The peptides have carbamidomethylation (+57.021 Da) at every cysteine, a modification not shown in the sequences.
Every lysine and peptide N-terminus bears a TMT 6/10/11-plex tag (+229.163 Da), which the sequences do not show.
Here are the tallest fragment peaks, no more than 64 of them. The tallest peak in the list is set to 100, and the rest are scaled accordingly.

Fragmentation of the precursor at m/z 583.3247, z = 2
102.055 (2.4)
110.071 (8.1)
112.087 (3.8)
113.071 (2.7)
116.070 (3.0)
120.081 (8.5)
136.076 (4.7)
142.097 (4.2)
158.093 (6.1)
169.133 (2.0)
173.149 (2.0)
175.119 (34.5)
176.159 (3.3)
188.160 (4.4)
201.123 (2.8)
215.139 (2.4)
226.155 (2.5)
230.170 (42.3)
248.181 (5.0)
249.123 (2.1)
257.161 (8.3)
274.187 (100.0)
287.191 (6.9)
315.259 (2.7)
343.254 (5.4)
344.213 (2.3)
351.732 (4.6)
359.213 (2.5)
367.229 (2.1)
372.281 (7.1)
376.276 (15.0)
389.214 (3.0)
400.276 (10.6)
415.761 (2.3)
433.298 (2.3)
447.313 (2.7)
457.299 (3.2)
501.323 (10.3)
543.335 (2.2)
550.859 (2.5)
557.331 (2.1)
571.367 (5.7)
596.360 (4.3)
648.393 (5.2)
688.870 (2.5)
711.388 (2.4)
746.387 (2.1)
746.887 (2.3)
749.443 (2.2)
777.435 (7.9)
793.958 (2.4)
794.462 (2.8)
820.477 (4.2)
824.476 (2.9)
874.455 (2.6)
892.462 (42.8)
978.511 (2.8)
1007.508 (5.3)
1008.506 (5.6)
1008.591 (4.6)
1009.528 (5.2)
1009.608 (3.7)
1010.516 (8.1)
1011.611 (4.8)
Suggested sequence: GITFEDVR
Est. probability: 0.99
Backbone bonds with an ion: 7 of 7
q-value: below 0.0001
Organism: Rattus norvegicus
Measured neutral mass: 1164.635 Da
Assignments: [(175.119, "y1 +R"), (274.187, "y2 +V"), (389.214, "y3 +D"), (287.191, "b1 +G"), (400.276, "b2 +I"), (501.323, "b3 +T"), (648.393, "b4 +F"), (777.435, "b5 +E"), (892.462, "b6 +D"), (158.093, "y1-NH3"), (257.161, "y2-NH3"), (874.455, "b6-H2O"), (372.281, "a2"), (749.443, "a5"), (215.139, "internal-IT"), (249.123, "internal-TF"), (102.055, "immonium E"), (112.087, "immonium R-NH3"), (120.081, "immonium F"), (230.170, "whole tag")]

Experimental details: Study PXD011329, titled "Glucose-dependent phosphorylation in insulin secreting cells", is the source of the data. In terms of species, the sample is from Rattus norvegicus. Experimental condition: strain: INS-1E; material: cell lysate; medium: Krebs-Ringer bicarbonate HEPES buffer; multiplexed conditions: high glucose 16.7 mM and low glucose 2.5 mM at 5, 30 and 60 min. For digestion, trypsin was used. Data acquired on LTQ Orbitrap Elite.